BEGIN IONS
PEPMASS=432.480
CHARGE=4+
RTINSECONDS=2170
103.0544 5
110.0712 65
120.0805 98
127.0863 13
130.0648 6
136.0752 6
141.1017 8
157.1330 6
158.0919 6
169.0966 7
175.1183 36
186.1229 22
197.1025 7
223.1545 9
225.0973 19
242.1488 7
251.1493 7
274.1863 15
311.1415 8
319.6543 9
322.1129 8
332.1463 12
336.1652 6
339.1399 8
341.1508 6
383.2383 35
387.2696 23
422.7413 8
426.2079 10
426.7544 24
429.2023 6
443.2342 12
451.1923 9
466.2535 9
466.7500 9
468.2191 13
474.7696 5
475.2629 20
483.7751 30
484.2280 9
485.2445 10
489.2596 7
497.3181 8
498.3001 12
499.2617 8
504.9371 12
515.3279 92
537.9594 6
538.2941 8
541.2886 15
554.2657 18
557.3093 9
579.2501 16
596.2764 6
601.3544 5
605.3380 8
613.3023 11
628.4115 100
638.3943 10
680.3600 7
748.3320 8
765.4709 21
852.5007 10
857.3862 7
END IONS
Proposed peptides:
1. NVRDQFNSHIQLVR via the M+1 peak, 90%
Calculated monoisotopic mass: 1724.9070 Da | Organism: Homo sapiens
Assignments:
y1: 175.1183
y2: 274.1863
y3: 387.2696
y4: 515.3279
y5: 628.4115
y6: 765.4709
y6^2: 383.2383
y7: 852.5007
y7^2: 426.7544
y8^2: 483.7751
y9^2: 557.3093
y12^3: 504.9371
y13^3: 537.9594
b4: 485.2445
b5: 613.3023
y1-17: 158.0919
y4-18: 497.3181
y4-17: 498.3001
y8-18^2: 474.7696
y8-17^2: 475.2629
b4-17: 468.2191
b5-17: 596.2764
b7-17: 857.3862
a2: 186.1229
int. SH-28: 197.1025
int. HI-28: 223.1545
int. SH: 225.0973
int. IQ: 242.1488
int. HI: 251.1493
int. NSH: 339.1399
int. VRDQ: 499.2617
immonium H: 110.0712
immonium F: 120.0805
y13^3+i: 538.2941

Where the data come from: The sample was taken from Homo sapiens. For digestion, trypsin was used. MS2 fragmentation method: HCD.